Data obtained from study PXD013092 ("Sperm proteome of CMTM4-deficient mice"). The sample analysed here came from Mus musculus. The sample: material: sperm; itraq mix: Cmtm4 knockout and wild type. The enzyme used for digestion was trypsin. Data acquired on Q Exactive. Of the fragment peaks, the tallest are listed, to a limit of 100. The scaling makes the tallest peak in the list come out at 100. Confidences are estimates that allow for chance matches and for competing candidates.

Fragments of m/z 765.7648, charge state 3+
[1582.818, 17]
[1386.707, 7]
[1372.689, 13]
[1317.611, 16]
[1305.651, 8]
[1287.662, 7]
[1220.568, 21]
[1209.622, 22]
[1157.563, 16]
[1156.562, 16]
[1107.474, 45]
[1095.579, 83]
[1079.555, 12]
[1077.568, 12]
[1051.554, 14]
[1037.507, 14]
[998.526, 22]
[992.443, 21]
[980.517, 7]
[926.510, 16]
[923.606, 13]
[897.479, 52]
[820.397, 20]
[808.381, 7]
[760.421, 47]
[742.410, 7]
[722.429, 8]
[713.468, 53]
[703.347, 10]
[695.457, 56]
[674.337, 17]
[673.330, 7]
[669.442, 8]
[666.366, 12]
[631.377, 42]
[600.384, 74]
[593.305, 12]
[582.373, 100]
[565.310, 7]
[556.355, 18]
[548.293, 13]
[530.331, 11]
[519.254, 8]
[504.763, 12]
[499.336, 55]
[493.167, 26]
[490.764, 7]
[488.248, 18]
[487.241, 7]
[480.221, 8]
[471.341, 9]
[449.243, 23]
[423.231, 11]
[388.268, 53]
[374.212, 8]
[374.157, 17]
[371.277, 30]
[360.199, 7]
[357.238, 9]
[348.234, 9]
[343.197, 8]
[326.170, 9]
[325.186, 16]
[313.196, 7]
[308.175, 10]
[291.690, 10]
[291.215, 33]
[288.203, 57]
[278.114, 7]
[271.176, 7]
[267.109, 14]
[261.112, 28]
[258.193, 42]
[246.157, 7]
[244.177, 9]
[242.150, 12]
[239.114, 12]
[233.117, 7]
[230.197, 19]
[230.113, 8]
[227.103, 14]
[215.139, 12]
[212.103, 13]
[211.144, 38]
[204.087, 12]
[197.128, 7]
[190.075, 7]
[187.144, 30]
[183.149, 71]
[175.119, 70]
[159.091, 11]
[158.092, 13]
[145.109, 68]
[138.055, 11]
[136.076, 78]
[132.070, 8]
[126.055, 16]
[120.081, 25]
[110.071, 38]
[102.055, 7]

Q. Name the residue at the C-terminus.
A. Arginine, i.e. R.

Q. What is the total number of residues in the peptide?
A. Peptide length = 18 residues.

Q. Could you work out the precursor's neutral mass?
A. M = (m/z − 1.00728) × 3 = 2294.273 Da.

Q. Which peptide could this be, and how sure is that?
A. (+144.10)-IIQTLPLYNPTHETLELR
Conf.: firm

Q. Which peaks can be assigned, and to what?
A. immonium E = 102.055, immonium H = 110.071, immonium Y = 136.076, tag ion = 145.109, y1-NH3 = 158.092, y1 = 175.119, internal-LP-CO = 183.149, internal-TL-CO = 187.144, internal-TL-H2O = 197.128, internal-LP = 211.144, internal-NP = 212.103, internal-TL = 215.139, internal-QT = 230.113, a1 = 230.197, internal-TH = 239.114, internal-IQ = 242.150, b1 = 258.193, internal-HE = 267.109, y2-NH3 = 271.176, internal-YN = 278.114, y2 = 288.203, internal-IQT-H2O = 325.186, internal-IQT = 343.197, b2 = 371.277, y7++ = 449.243, a3 = 471.341, internal-PLYN = 488.248, y8-H2O++ = 490.764, b3 = 499.336, y4 = 530.331, y9++ = 548.293, b4-H2O = 582.373, b4 = 600.384, y5 = 631.377, b5-H2O = 695.457, b5 = 713.468, y6-H2O = 742.410, y6 = 760.421, y7 = 897.479, b7 = 923.606, y8-H2O = 980.517, y8 = 998.526, y9-H2O = 1077.568, y9 = 1095.579, y10 = 1209.622, y11 = 1372.689, y13 = 1582.818

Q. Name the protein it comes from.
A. Cilia and flagella-associated protein 47 (Cfap47, A0A0G2JEB6), residues 2654 to 2671.

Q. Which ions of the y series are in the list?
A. y1, y2, y4, y5, y6, y7, y8, y9, y10, y11 and y13.

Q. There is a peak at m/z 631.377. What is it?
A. Peak at m/z 631.377, assigned y5: the last 5 residues (TLELR), charge 1+.